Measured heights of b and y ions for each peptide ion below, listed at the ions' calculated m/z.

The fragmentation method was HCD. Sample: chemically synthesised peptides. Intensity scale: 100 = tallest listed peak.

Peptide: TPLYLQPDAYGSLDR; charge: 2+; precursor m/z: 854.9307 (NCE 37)
```
moz = 175.119; I = 46.58; ion = y1
moz = 199.108; I = 32.98; ion = b2
moz = 290.146; I = 3.74; ion = y2
moz = 312.192; I = 60.01; ion = b3
moz = 403.230; I = 5.95; ion = y3
moz = 475.255; I = 28.17; ion = b4
moz = 490.262; I = 3.46; ion = y4
moz = 497.235; I = 0.67; ion = y9^2
moz = 547.283; I = 10.28; ion = y5
moz = 588.339; I = 6.49; ion = b5
moz = 710.347; I = 7.83; ion = y6
moz = 716.398; I = 1.72; ion = b6
moz = 781.384; I = 78.76; ion = y7
moz = 896.411; I = 9.96; ion = y8
moz = 993.464; I = 100.00; ion = y9
moz = 1121.522; I = 21.22; ion = y10
moz = 1234.606; I = 35.21; ion = y11
moz = 1397.670; I = 20.91; ion = y12
moz = 1510.754; I = 7.89; ion = y13
moz = 1607.806; I = 0.39; ion = y14
```

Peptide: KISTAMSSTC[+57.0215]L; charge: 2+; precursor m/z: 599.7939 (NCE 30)
```
moz = 132.102; I = 31.74; ion = y1
moz = 242.186; I = 15.65; ion = b2
moz = 292.133; I = 100.00; ion = y2
moz = 329.218; I = 3.98; ion = b3
moz = 360.191; I = 2.55; ion = b7^2
moz = 393.180; I = 10.62; ion = y3
moz = 430.266; I = 7.07; ion = b4
moz = 480.212; I = 2.23; ion = y4
moz = 501.303; I = 11.59; ion = b5
moz = 567.244; I = 4.05; ion = y5
moz = 632.344; I = 28.37; ion = b6
moz = 698.285; I = 4.30; ion = y6
moz = 719.376; I = 21.94; ion = b7
moz = 806.408; I = 20.81; ion = b8
moz = 907.455; I = 58.54; ion = b9
moz = 957.402; I = 2.36; ion = y9
moz = 1067.486; I = 24.73; ion = b10
```

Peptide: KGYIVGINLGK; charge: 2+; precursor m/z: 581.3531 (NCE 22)
```
moz = 147.113; I = 11.35; ion = y1
moz = 186.124; I = 15.47; ion = b2
moz = 204.134; I = 26.68; ion = y2
moz = 317.218; I = 8.23; ion = y3
moz = 349.187; I = 10.08; ion = b3
moz = 431.261; I = 13.20; ion = y4
moz = 462.271; I = 30.22; ion = b4
moz = 508.300; I = 5.34; ion = b10^2
moz = 561.340; I = 35.13; ion = b5
moz = 601.367; I = 57.91; ion = y6
moz = 700.435; I = 47.39; ion = y7
moz = 731.445; I = 13.88; ion = b7
moz = 813.519; I = 23.18; ion = y8
moz = 845.488; I = 12.74; ion = b8
moz = 958.572; I = 25.32; ion = b9
moz = 976.583; I = 18.31; ion = y9
moz = 1015.594; I = 18.03; ion = b10
moz = 1033.604; I = 100.00; ion = y10
```

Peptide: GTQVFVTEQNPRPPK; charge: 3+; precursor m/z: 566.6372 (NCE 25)
```
moz = 147.113; I = 2.27; ion = y1
moz = 159.076; I = 9.63; ion = b2
moz = 171.113; I = 0.42; ion = y3^2
moz = 244.166; I = 1.38; ion = y2
moz = 287.135; I = 19.35; ion = b3
moz = 297.690; I = 2.01; ion = y5^2
moz = 341.218; I = 8.03; ion = y3
moz = 386.203; I = 10.29; ion = b4
moz = 418.741; I = 2.95; ion = y7^2
moz = 483.262; I = 4.85; ion = y8^2
moz = 497.319; I = 0.88; ion = y4
moz = 533.272; I = 2.78; ion = b5
moz = 533.786; I = 30.00; ion = y9^2
moz = 583.320; I = 35.13; ion = y10^2
moz = 594.372; I = 10.69; ion = y5
moz = 632.340; I = 0.78; ion = b6
moz = 656.854; I = 100.00; ion = y11^2
moz = 679.347; I = 0.37; ion = b12^2
moz = 706.388; I = 60.45; ion = y12^2
moz = 708.415; I = 6.20; ion = y6
moz = 770.418; I = 29.25; ion = y13^2
moz = 836.474; I = 3.55; ion = y7
moz = 965.516; I = 1.92; ion = y8
moz = 1066.564; I = 5.46; ion = y9
moz = 1165.632; I = 1.20; ion = y10
moz = 1312.701; I = 0.68; ion = y11
```

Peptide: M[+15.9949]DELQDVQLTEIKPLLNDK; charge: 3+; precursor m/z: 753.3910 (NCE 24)
```
moz = 147.113; I = 4.50; ion = y1
moz = 262.140; I = 2.64; ion = y2
moz = 263.070; I = 54.10; ion = b2
moz = 376.183; I = 4.09; ion = y3
moz = 392.112; I = 58.11; ion = b3
moz = 414.253; I = 1.82; ion = y7^2
moz = 470.795; I = 2.73; ion = y8^2
moz = 489.267; I = 1.66; ion = y4
moz = 505.196; I = 26.07; ion = b4
moz = 535.316; I = 3.01; ion = y9^2
moz = 585.840; I = 11.66; ion = y10^2
moz = 602.351; I = 0.72; ion = y5
moz = 633.255; I = 8.99; ion = b5
moz = 642.382; I = 9.72; ion = y11^2
moz = 699.404; I = 23.86; ion = y6
moz = 706.411; I = 19.70; ion = y12^2
moz = 748.282; I = 8.42; ion = b6
moz = 755.946; I = 26.00; ion = y13^2
moz = 813.459; I = 68.41; ion = y14^2
moz = 827.499; I = 8.06; ion = y7
moz = 847.350; I = 4.71; ion = b7
moz = 877.488; I = 100.00; ion = y15^2
moz = 934.030; I = 79.30; ion = y16^2
moz = 940.583; I = 6.44; ion = y8
moz = 975.409; I = 3.75; ion = b8
moz = 998.552; I = 39.45; ion = y17^2
moz = 1056.065; I = 15.77; ion = y18^2
moz = 1069.625; I = 5.45; ion = y9
moz = 1088.493; I = 1.90; ion = b9
moz = 1170.673; I = 8.07; ion = y10
moz = 1283.757; I = 4.63; ion = y11
moz = 1318.583; I = 0.76; ion = b11
moz = 1411.816; I = 2.91; ion = y12
moz = 1431.667; I = 0.95; ion = b12
moz = 1510.884; I = 0.83; ion = y13
```

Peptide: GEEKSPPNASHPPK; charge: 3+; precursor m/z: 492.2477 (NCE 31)
```
moz = 147.113; I = 9.23; ion = y1
moz = 187.071; I = 35.03; ion = b2
moz = 239.642; I = 4.82; ion = y4^2
moz = 244.166; I = 13.00; ion = y2
moz = 283.158; I = 3.85; ion = y5^2
moz = 314.650; I = 22.57; ion = b6^2
moz = 316.114; I = 3.65; ion = b3
moz = 318.677; I = 5.46; ion = y6^2
moz = 341.218; I = 100.00; ion = y3
moz = 363.177; I = 9.61; ion = b7^2
moz = 420.198; I = 5.62; ion = b8^2
moz = 424.225; I = 22.62; ion = y8^2
moz = 444.209; I = 12.23; ion = b4
moz = 455.717; I = 6.57; ion = b9^2
moz = 472.751; I = 44.73; ion = y9^2
moz = 478.277; I = 9.22; ion = y4
moz = 516.267; I = 21.30; ion = y10^2
moz = 531.241; I = 31.84; ion = b5
moz = 565.309; I = 17.85; ion = y5
moz = 567.762; I = 10.31; ion = b11^2
moz = 580.315; I = 11.98; ion = y11^2
moz = 616.289; I = 5.00; ion = b12^2
moz = 628.294; I = 26.17; ion = b6
moz = 636.346; I = 34.64; ion = y6
moz = 644.836; I = 24.67; ion = y12^2
moz = 750.389; I = 21.15; ion = y7
moz = 839.389; I = 9.57; ion = b8
moz = 847.442; I = 16.67; ion = y8
moz = 944.495; I = 8.73; ion = y9
moz = 997.458; I = 8.19; ion = b10
moz = 1031.527; I = 8.02; ion = y10
```

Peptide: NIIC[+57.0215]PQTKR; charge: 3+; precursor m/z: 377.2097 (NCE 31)
```
moz = 175.119; I = 17.74; ion = y1
moz = 202.634; I = 0.28; ion = y3^2
moz = 228.134; I = 4.50; ion = b2
moz = 266.664; I = 1.24; ion = y4^2
moz = 303.214; I = 5.00; ion = y2
moz = 315.190; I = 40.14; ion = y5^2
moz = 395.205; I = 36.18; ion = y6^2
moz = 404.262; I = 16.36; ion = y3
moz = 451.747; I = 2.04; ion = y7^2
moz = 532.320; I = 12.96; ion = y4
moz = 629.373; I = 100.00; ion = y5
moz = 789.404; I = 10.17; ion = y6
moz = 902.488; I = 0.40; ion = y7
```

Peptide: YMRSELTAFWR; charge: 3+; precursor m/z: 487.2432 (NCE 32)
```
moz = 175.119; I = 24.54; ion = y1
moz = 254.637; I = 6.58; ion = y3^2
moz = 269.626; I = 1.37; ion = b4^2
moz = 290.156; I = 0.82; ion = y4^2
moz = 295.111; I = 1.70; ion = b2
moz = 334.147; I = 12.45; ion = b5^2
moz = 340.679; I = 1.35; ion = y5^2
moz = 361.198; I = 46.63; ion = y2
moz = 390.689; I = 2.96; ion = b6^2
moz = 441.213; I = 4.60; ion = b7^2
moz = 451.212; I = 7.06; ion = b3
moz = 476.731; I = 0.55; ion = b8^2
moz = 508.267; I = 96.63; ion = y3
moz = 538.244; I = 4.94; ion = b4
moz = 579.304; I = 100.00; ion = y4
moz = 583.309; I = 14.87; ion = y9^2
moz = 648.830; I = 31.10; ion = y10^2
moz = 667.287; I = 93.31; ion = b5
moz = 680.352; I = 68.55; ion = y5
moz = 780.371; I = 37.13; ion = b6
moz = 793.436; I = 5.73; ion = y6
moz = 881.419; I = 8.68; ion = b7
moz = 952.456; I = 5.56; ion = b8
moz = 1009.510; I = 0.63; ion = y8
```

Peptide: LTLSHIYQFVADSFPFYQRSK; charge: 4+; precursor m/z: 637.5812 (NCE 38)
```
moz = 147.113; I = 2.48; ion = y1
moz = 215.139; I = 11.49; ion = b2
moz = 234.145; I = 1.79; ion = y2
moz = 341.188; I = 1.90; ion = y5^2
moz = 390.246; I = 4.20; ion = y3
moz = 414.722; I = 3.31; ion = y6^2
moz = 449.223; I = 1.65; ion = y11^3
moz = 463.248; I = 51.95; ion = y7^2
moz = 478.764; I = 1.98; ion = b8^2
moz = 518.305; I = 10.64; ion = y4
moz = 536.782; I = 6.74; ion = y8^2
moz = 552.314; I = 16.50; ion = b5
moz = 580.298; I = 5.47; ion = y9^2
moz = 637.812; I = 4.83; ion = y10^2
moz = 665.398; I = 11.07; ion = b6
moz = 673.330; I = 9.70; ion = y11^2
moz = 681.368; I = 24.68; ion = y5
moz = 722.865; I = 3.46; ion = y12^2
moz = 796.399; I = 1.32; ion = y13^2
moz = 828.436; I = 29.20; ion = y6
moz = 925.489; I = 100.00; ion = y7
moz = 956.520; I = 13.33; ion = b8
moz = 1072.557; I = 7.15; ion = y8
moz = 1103.588; I = 6.92; ion = b9
moz = 1159.589; I = 7.89; ion = y9
moz = 1274.616; I = 5.08; ion = y10
moz = 1345.654; I = 8.89; ion = y11
moz = 1444.722; I = 1.21; ion = y12
```

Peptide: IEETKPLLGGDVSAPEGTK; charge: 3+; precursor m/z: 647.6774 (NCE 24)
```
moz = 147.113; I = 1.74; ion = y1
moz = 243.134; I = 82.86; ion = b2
moz = 248.160; I = 0.78; ion = y2
moz = 266.142; I = 3.36; ion = y5^2
moz = 301.661; I = 1.31; ion = y6^2
moz = 305.182; I = 5.05; ion = y3
moz = 345.177; I = 1.81; ion = y7^2
moz = 372.177; I = 9.84; ion = b3
moz = 394.711; I = 6.87; ion = y8^2
moz = 406.232; I = 2.18; ion = b7^2
moz = 434.225; I = 0.83; ion = y4
moz = 452.225; I = 1.29; ion = y9^2
moz = 462.774; I = 5.94; ion = b8^2
moz = 473.224; I = 5.37; ion = b4
moz = 480.735; I = 0.84; ion = y10^2
moz = 491.284; I = 2.32; ion = b9^2
moz = 509.246; I = 2.92; ion = y11^2
moz = 519.795; I = 2.38; ion = b10^2
moz = 531.277; I = 33.79; ion = y5
moz = 565.788; I = 3.77; ion = y12^2
moz = 577.309; I = 41.11; ion = b11^2
moz = 601.319; I = 3.41; ion = b5
moz = 602.314; I = 23.69; ion = y6
moz = 626.843; I = 13.22; ion = b12^2
moz = 670.359; I = 5.63; ion = b13^2
moz = 670.856; I = 13.26; ion = y14^2
moz = 689.346; I = 100.00; ion = y7
moz = 698.372; I = 1.11; ion = b6
moz = 705.877; I = 0.95; ion = b14^2
moz = 734.904; I = 8.02; ion = y15^2
moz = 785.428; I = 19.80; ion = y16^2
moz = 788.415; I = 13.59; ion = y8
moz = 811.456; I = 8.22; ion = b7
moz = 849.949; I = 97.71; ion = y17^2
moz = 903.442; I = 5.29; ion = y9
moz = 914.470; I = 41.97; ion = y18^2
moz = 924.540; I = 8.72; ion = b8
moz = 960.463; I = 6.18; ion = y10
moz = 981.562; I = 3.13; ion = b9
moz = 1017.485; I = 16.21; ion = y11
moz = 1038.583; I = 2.05; ion = b10
moz = 1130.569; I = 1.67; ion = y12
moz = 1153.610; I = 14.23; ion = b11
moz = 1252.678; I = 0.99; ion = b12
moz = 1340.706; I = 5.41; ion = y14
moz = 1410.747; I = 0.57; ion = b14
```

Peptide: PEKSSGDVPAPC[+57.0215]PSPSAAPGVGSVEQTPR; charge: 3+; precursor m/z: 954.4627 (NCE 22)
```
moz = 175.119; I = 1.73; ion = y1
moz = 272.172; I = 5.21; ion = y2
moz = 355.198; I = 5.02; ion = b3
moz = 373.219; I = 2.49; ion = y3
moz = 501.278; I = 5.22; ion = y4
moz = 563.796; I = 75.15; ion = y11^2
moz = 599.315; I = 14.43; ion = y12^2
moz = 613.280; I = 6.62; ion = b12^2
moz = 630.321; I = 5.64; ion = y5
moz = 661.806; I = 1.96; ion = b13^2
moz = 701.310; I = 13.81; ion = b7
moz = 705.322; I = 15.25; ion = b14^2
moz = 726.876; I = 27.93; ion = y15^2
moz = 729.389; I = 2.71; ion = y6
moz = 797.364; I = 4.47; ion = b16^2
moz = 800.378; I = 63.96; ion = b8
moz = 816.421; I = 7.20; ion = y7
moz = 818.918; I = 36.52; ion = y17^2
moz = 832.883; I = 12.84; ion = b17^2
moz = 868.401; I = 71.63; ion = b18^2
moz = 873.442; I = 32.96; ion = y8
moz = 897.431; I = 5.11; ion = b9
moz = 916.928; I = 2.64; ion = b19^2
moz = 945.439; I = 10.78; ion = b20^2
moz = 947.460; I = 47.95; ion = y19^2
moz = 968.468; I = 41.16; ion = b10
moz = 982.978; I = 4.66; ion = y20^2
moz = 994.973; I = 10.60; ion = b21^2
moz = 1023.483; I = 2.72; ion = b22^2
moz = 1029.532; I = 7.76; ion = y10
moz = 1031.505; I = 44.63; ion = y21^2
moz = 1081.039; I = 6.68; ion = y22^2
moz = 1126.585; I = 100.00; ion = y11
moz = 1197.622; I = 16.82; ion = y12
moz = 1225.552; I = 13.28; ion = b12
moz = 1268.659; I = 4.55; ion = y13
moz = 1355.691; I = 3.36; ion = y14
moz = 1409.637; I = 8.86; ion = b14
moz = 1452.744; I = 12.70; ion = y15
moz = 1735.796; I = 7.30; ion = b18
```